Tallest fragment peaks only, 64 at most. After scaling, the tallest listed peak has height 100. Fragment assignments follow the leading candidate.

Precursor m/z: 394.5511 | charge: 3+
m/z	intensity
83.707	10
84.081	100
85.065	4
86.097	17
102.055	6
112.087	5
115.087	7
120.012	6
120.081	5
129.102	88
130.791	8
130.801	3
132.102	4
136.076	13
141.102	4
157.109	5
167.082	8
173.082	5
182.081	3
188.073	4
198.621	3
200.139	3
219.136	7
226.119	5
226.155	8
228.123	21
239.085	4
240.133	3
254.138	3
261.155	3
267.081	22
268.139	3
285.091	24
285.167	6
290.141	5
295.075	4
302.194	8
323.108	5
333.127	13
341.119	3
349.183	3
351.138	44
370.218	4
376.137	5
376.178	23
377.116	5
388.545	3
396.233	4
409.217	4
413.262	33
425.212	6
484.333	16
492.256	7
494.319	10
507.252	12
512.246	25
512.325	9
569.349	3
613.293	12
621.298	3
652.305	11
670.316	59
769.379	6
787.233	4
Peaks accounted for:
84.081: K-NH3 immonium
112.087: R-NH3 immonium
136.076: Y immonium
182.081: y1
198.621: b3-NH3²⁺
268.139: b2-NH3
285.167: b2
370.218: b7-H2O²⁺
388.545: p-H2O³⁺
396.233: b3-NH3
413.262: b3
425.212: y3
484.333: a4
494.319: b4-H2O
512.246: y4
512.325: b4
569.349: b5
613.293: y5
652.305: y6-H2O
670.316: y6
769.379: y7
Putative IDs:
1. RQKVGTSSRY	firm
Molecular formula: C49H84N18O16
Calculated mass: 1180.6313 Da
Error: +0.2 ppm
Bond coverage: 7 of 9
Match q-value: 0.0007
Protein's organism: Homo sapiens
Order not fixed by the main ion series: R1-Q2, S8-R9

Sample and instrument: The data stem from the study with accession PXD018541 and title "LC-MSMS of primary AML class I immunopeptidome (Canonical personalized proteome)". Sampled organism(s): Homo sapiens. Experimental condition: material: leukemic blasts; clinical group: acute myeloid leukemia; extract: MHC class I peptides. The samples were not digested with a protease. Measured on Q Exactive HF.